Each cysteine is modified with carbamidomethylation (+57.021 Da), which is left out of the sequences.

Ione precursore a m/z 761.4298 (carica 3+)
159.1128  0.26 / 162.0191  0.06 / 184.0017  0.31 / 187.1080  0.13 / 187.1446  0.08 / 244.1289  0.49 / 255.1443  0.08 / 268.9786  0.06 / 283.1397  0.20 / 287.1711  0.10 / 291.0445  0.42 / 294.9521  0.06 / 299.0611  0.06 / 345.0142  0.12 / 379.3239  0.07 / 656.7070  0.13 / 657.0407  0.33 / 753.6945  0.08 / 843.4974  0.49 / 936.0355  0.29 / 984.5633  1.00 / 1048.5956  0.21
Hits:
  SVGAPGGAPTPALGPSAPQKPLRR | 0.60
  another sequence or form | 0.40
Annotated peaks: 159.1128 a2 | 187.1080 b2 | 244.1289 b3 | 283.1397 internal GAPG | 843.4974 y16^2 | 936.0355 y19^2 | 984.5633 y20^2 | 1048.5956 y22^2

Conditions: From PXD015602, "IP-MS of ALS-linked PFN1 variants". The sample was obtained from Homo sapiens. Proteins were cut into peptides with trypsin. For these measurements the instrument was Q Exactive and fragmentation was done by HCD.